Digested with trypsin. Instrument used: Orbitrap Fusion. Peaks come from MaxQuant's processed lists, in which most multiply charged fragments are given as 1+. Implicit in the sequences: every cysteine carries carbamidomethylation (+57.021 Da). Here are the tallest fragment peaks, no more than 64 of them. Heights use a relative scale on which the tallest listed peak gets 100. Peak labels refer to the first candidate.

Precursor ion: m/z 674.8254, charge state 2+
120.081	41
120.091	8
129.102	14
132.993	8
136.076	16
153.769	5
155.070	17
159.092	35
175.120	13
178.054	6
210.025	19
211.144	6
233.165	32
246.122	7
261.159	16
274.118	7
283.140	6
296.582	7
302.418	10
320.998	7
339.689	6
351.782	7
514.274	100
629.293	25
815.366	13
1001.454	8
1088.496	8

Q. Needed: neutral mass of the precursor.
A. The expression (m/z − 1.00728) × 2 evaluates to 1347.636 Da.

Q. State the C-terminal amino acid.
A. It is arginine (R).

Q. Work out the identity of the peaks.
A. {"y1": 175.120, "y4": 514.274, "y5": 629.293, "y6": 815.366, "y7": 1001.454, "y8": 1088.496, "b2": 261.159, "a2": 233.165, "internal SW-CO": 246.122, "internal SW": 274.118, "immonium F": 120.081, "immonium W": 159.092}

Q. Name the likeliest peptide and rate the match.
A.
  LFSWWDPNQR, 99%

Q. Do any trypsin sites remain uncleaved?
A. The peptide contains none.

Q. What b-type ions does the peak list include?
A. b2.